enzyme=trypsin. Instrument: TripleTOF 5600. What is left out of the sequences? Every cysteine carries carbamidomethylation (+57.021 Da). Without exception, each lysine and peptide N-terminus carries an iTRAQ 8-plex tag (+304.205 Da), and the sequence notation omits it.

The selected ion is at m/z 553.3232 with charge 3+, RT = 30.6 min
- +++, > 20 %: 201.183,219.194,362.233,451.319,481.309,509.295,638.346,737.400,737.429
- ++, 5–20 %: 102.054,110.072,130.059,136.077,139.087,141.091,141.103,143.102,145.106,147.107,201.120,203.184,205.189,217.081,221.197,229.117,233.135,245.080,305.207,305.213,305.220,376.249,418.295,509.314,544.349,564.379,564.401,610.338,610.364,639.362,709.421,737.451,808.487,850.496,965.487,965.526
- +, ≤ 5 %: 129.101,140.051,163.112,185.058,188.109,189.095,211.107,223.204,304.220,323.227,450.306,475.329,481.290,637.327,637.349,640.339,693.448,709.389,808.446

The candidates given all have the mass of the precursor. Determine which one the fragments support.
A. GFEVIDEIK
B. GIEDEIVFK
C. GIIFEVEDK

Choose A, GFEVIDEIK. Looking at matched b and y ions, we get 10 for A, 2 for B and 2 for C.

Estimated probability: 99%
Ion assignments:
638.346  b3
451.319  y1
362.233  b1
737.400  b4
509.295  b2
481.309  a2
610.338  a3
564.401  y2
808.487  y4
850.496  b5
709.421  a4
965.526  b6
229.117  int. EV
305.213  whole tag
102.054  immonium E
693.448  y3
211.107  int. EV-H2O